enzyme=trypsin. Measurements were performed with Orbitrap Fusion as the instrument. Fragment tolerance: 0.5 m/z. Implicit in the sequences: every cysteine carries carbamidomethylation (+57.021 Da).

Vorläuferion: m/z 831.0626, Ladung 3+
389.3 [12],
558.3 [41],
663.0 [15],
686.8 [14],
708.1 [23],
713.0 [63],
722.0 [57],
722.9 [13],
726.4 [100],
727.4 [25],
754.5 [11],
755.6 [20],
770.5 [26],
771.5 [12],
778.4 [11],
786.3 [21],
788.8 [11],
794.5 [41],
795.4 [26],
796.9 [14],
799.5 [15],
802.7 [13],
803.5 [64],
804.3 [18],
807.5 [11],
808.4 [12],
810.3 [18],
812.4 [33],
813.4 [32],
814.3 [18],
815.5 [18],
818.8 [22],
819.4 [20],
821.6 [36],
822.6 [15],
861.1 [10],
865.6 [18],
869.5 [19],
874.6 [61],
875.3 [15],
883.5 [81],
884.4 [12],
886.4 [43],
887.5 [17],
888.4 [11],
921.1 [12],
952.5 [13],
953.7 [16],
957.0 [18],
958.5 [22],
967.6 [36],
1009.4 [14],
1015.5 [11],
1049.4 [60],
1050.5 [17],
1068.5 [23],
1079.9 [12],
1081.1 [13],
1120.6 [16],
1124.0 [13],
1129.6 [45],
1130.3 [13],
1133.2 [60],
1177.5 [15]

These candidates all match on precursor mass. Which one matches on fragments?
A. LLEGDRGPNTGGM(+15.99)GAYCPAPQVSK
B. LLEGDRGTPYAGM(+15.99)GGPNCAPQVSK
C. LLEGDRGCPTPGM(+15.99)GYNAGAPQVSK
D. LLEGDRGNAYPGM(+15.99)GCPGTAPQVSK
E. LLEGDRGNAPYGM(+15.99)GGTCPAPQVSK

(A)

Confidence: secure
Fragment matches: 558.3 y5 | 663.0 y12 2+ | 713.0 b15-H2O 2+ or y21 3+ | 722.0 b15 2+ | 726.4 y7 | 727.4 y7 isotope | 770.5 y15 2+ | 794.5 b16-H2O 2+ | 803.5 b16 2+ | 874.6 b17-H2O 2+ | 883.5 b17 2+ | 886.4 y8 | 887.5 y8 isotope | 952.5 b9 | 958.5 b19-H2O 2+ | 967.6 b19 2+ | 1049.4 y9 | 1050.5 y9 isotope | 1068.5 y21 2+ | 1079.9 b21 2+ | 1120.6 y10 | 1129.6 b22 2+ | 1133.2 y22 2+ | 1177.5 y11